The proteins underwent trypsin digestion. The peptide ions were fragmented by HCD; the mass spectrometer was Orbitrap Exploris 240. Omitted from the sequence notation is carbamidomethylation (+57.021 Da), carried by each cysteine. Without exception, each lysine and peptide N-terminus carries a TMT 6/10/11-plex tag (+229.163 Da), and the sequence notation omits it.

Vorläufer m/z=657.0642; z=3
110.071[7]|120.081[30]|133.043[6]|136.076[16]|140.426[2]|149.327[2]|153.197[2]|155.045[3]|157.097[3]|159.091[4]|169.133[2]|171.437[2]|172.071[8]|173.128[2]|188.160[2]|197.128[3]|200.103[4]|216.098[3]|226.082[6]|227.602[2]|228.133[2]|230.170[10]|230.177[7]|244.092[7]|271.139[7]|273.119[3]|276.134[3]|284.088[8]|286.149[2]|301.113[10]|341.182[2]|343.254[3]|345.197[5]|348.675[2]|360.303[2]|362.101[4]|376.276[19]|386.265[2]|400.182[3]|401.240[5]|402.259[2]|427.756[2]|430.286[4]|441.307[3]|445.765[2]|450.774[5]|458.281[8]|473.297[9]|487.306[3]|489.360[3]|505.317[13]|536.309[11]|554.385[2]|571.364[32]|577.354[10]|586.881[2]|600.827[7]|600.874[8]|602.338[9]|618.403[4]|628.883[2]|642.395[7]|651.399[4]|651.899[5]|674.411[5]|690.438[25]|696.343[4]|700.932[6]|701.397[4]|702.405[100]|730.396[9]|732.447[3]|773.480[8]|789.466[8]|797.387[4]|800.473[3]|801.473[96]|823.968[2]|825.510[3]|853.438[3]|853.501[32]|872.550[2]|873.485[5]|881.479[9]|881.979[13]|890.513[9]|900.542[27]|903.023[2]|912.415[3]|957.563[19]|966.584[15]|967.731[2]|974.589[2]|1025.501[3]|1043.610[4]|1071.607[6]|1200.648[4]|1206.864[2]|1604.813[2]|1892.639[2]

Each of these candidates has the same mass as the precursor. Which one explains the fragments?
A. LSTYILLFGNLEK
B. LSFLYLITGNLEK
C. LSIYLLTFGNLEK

The answer is B. Matched ions (b and y): 7 for A, 13 for B and 7 for C.

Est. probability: 0.99
Fragment ions:
immonium F	120.081
immonium Y	136.076
whole tag	230.170
TGN internal	273.119
b1	343.254
y1	376.276
b2	430.286
y6(2+)	445.765
y2-18	487.306
y2	505.317
b3	577.354
y3	618.403
b4	690.438
y4	732.447
y5	789.466
a5	825.510
b5	853.501
y6-17	873.485
y6	890.513
b6	966.584
Another precursor seems to contribute: ATAEQLKTVMDDFAQFLDTCCK (5+, m/z 656.74): y2 536.309, b4 602.338, b5 730.396, y4 797.387, y5 912.415, y6 1025.501